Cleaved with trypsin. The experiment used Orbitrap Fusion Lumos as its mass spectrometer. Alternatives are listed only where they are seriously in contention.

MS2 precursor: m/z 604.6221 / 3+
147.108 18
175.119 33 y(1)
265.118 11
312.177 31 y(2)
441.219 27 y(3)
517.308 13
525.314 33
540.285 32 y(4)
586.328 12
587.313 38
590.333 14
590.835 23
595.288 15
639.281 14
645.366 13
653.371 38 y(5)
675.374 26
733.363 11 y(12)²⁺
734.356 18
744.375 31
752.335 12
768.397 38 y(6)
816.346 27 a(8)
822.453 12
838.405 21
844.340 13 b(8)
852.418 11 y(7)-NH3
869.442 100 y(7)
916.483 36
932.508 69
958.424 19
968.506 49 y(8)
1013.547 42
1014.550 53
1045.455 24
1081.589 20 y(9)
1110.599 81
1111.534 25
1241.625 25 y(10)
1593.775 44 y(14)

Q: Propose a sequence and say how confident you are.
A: AM[+15.9949]GASHC[+57.0215]IVTDLVEHR (prob. 0.99)

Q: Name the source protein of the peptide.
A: Sorbitol dehydrogenase (g.20184, A0A1B6FHW6, Cuerna arida), residues 83 to 98.

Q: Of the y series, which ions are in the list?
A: y1, y2, y3, y4, y5, y6, y7, y8, y9, y10, y12 and y14.

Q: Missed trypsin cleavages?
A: No.

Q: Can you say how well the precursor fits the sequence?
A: Using the theoretical m/z of 604.6224, one obtains an error of -0.5 ppm.